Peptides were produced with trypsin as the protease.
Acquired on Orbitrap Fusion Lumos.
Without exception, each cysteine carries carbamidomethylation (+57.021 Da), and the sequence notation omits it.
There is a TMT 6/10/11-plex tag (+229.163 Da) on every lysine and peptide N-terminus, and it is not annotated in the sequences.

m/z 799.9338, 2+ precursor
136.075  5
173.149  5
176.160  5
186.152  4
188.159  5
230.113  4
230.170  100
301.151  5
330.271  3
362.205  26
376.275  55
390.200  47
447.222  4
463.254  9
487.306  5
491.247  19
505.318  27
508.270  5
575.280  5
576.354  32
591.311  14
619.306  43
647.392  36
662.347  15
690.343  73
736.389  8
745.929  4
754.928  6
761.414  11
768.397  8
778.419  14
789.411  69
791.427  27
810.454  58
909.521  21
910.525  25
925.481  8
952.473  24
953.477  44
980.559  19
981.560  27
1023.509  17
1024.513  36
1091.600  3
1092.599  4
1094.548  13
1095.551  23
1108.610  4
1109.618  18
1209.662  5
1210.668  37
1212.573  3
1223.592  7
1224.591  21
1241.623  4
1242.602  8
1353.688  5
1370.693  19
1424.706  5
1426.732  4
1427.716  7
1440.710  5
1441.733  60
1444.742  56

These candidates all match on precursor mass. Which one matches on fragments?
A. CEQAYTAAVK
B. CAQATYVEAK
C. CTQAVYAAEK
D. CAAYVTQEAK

Result: C, CTQAVYAAEK. b and y ions with a match: 4 for A, 6 for B, 18 for C and 6 for D.

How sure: high
Peak annotations: {"136.075": "imm Y", "230.113": "internal-TQ", "230.170": "intact tag", "301.151": "internal-TQA", "362.205": "a1", "376.275": "y1", "390.200": "b1", "463.254": "a2", "487.306": "y2-H2O", "491.247": "b2", "505.318": "y2", "576.354": "y3", "591.311": "a3", "619.306": "b3", "647.392": "y4", "662.347": "a4", "690.343": "b4", "761.414": "a5", "789.411": "b5", "791.427": "precursor-NH3++", "810.454": "y5", "909.521": "y6", "952.473": "b6", "980.559": "y7", "1023.509": "b7", "1091.600": "y8-NH3", "1092.599": "y8-NH3 isotope", "1094.548": "b8", "1108.610": "y8", "1209.662": "y9", "1223.592": "b9"}